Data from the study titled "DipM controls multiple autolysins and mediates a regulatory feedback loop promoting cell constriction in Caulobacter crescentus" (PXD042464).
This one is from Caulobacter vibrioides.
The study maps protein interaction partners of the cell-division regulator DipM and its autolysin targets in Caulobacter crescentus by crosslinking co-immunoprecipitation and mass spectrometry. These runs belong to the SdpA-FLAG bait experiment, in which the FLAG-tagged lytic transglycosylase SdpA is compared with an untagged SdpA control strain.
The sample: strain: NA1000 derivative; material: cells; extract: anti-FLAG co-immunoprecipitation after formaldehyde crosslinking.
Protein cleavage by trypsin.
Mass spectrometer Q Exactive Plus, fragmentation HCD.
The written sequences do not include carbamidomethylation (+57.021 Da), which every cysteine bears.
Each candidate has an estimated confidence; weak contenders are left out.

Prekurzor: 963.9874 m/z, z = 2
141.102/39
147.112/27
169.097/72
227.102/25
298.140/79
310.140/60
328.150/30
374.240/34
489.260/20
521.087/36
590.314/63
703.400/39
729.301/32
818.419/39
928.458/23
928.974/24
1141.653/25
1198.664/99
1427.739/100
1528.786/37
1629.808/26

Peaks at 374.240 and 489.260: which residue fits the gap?
Gap: 115.020 | Match: aspartate (D) | Residue mass: 115.027

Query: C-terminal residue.
K, that is, lysine.

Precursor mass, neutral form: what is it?
1925.960 Da, from (m/z − 1.00728) × 2.

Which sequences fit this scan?
APETTGGDGPLLDLTDAGVK
Probability: 0.99

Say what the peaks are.
  147.11 y1
  374.24 y4
  489.26 y5
  590.31 y6
  703.40 y7
  818.42 y8
  1141.65 y11
  1198.66 y12
  1427.74 y15
  1528.79 y16
  1629.81 y17
  928.46 y19++
  169.10 b2
  298.14 b3
  729.30 b8
  141.10 a2
  227.10 internal PE
  310.14 internal PET-H2O
  328.15 internal PET